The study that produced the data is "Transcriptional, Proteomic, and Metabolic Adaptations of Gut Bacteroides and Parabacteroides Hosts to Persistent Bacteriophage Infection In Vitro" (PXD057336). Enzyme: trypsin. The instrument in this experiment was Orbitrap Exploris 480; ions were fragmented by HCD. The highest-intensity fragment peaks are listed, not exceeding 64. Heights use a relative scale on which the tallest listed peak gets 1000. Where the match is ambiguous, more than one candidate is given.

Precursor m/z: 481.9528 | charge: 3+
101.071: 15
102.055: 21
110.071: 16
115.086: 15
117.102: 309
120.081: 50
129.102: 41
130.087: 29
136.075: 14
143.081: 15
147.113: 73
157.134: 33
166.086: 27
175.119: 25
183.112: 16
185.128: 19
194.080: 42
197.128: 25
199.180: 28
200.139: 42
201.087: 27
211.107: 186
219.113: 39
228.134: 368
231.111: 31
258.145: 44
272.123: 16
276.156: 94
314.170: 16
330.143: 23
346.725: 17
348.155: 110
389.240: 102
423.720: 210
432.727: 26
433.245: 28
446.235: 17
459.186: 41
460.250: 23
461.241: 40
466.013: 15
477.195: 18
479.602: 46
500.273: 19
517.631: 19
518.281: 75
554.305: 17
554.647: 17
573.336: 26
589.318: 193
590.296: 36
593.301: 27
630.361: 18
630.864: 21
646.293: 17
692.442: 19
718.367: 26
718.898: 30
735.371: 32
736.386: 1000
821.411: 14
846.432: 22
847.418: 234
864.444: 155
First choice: IAPVYHAPVVHLK - probable, 90%
Mods: none
Bonds covered: 3 of 12
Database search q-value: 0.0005
Precursor neutral mass: 1442.837 Da
Peak annotations:
147.113 y1
129.102 y1-H2O
157.134 a2
130.087 y1-NH3
630.864 y11^2+ isotope
185.128 b2
692.442 y6
630.361 y11^2+
346.725 y6^2+
110.071 immonium H
136.075 immonium Y
Looks chimeric with: VQFAEIEK (2+, m/z 482.26): b2 228.134, y2 276.156, y3 389.240, b4 446.235, y4 518.281, y5 589.318, y6 736.386, y7 864.444